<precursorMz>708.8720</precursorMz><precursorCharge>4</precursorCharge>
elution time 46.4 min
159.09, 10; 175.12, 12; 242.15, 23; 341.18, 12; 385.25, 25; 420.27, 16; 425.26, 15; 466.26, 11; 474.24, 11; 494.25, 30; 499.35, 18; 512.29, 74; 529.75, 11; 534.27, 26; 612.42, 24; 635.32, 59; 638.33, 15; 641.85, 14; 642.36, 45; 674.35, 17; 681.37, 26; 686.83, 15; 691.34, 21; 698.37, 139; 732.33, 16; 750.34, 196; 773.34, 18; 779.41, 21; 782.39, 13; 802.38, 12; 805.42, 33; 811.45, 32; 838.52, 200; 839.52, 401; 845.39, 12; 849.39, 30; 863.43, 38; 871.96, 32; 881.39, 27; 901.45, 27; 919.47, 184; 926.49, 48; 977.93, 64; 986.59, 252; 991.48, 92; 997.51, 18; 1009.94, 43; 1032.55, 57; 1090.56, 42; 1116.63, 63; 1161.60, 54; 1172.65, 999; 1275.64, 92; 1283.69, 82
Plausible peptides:
1) GWLHPTLNLENPIKEVAGIDTC(cam)AGVK (confident, 99%)
Molecular formula: C126H202N34O38S
Theoretical neutral mass: 2831.4640 Da
Share of listed intensity explained: 28%
Cleavages seen: 13 of 25
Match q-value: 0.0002
Measured neutral mass: 2831.459 Da
Labelled peaks: 534.27 is y5 | 635.32 is y6 +T | 750.34 is y7 +D | 863.43 is y8 +I | 991.48 is y10 +AG | 1090.56 is y11 +V | 674.35 is y13^2 +KE | 779.41 is y15^2 +PI | 494.25 is b4 | 805.42 is b7 +PTL | 919.47 is b8 +N | 1032.55 is b9 +L | 1161.60 is b10 +E | 1275.64 is b11 +N | 638.33 is b11^2 | 871.96 is b15^2 | 732.33 is y7-H2O | 901.45 is b8-H2O | 466.26 is a4 | 242.15 is internal AGI | 159.09 is imm W

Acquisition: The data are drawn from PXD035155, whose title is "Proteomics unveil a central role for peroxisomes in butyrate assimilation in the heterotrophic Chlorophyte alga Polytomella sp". The sample was taken from Polytomella sp. SAG 198.80. The sample: strain: SAG 198.80; material: cells; medium: HBP medium with butyrate (1 gC/L); time: exponential growth phase. Protein cleavage by trypsin. Which instrument? Q Exactive HF.